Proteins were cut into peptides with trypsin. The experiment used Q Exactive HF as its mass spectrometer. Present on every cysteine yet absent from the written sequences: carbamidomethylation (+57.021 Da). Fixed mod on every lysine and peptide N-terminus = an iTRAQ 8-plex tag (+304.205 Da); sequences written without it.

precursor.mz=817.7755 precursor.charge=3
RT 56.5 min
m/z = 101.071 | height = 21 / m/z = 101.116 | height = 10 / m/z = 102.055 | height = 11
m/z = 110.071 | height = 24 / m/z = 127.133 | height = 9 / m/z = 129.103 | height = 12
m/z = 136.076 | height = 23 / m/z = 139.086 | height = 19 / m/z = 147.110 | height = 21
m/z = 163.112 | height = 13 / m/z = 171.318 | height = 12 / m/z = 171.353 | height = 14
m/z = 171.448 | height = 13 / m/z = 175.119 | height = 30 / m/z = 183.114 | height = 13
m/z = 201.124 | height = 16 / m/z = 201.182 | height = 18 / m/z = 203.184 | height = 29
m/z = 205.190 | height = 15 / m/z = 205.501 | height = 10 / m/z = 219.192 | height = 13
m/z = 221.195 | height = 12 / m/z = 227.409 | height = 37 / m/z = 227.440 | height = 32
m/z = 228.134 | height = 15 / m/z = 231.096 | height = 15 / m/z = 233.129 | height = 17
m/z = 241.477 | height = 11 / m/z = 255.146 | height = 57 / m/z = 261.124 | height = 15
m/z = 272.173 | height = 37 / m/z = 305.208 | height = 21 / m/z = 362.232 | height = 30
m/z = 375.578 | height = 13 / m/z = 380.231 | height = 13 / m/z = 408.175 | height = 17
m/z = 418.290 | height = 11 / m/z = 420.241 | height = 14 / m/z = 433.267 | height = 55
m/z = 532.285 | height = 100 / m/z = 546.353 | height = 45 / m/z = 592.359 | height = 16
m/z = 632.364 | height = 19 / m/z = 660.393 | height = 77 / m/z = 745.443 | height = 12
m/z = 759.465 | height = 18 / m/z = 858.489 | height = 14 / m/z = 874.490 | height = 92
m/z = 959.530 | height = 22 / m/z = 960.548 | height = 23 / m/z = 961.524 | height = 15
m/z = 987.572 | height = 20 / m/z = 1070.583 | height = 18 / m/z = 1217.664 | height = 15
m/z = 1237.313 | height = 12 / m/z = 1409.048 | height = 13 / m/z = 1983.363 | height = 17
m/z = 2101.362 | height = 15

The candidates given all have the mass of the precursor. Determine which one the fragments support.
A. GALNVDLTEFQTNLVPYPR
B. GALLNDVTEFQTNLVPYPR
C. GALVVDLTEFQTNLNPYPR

GALNVDLTEFQTNLVPYPR (A).

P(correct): 0.99
Peak labels:
101.071 Imm-Q
102.055 Imm-E
136.076 Imm-Y
175.119 y1
228.134 LN internal
231.096 TE internal
233.129 PY-CO internal
255.146 y2-NH3
261.124 PY internal
272.173 y2
362.232 b1
433.267 b2
532.285 y4
546.353 b3
660.393 b4
759.465 b5
858.489 y7
874.490 b6
959.530 y8
987.572 b7
1217.664 b9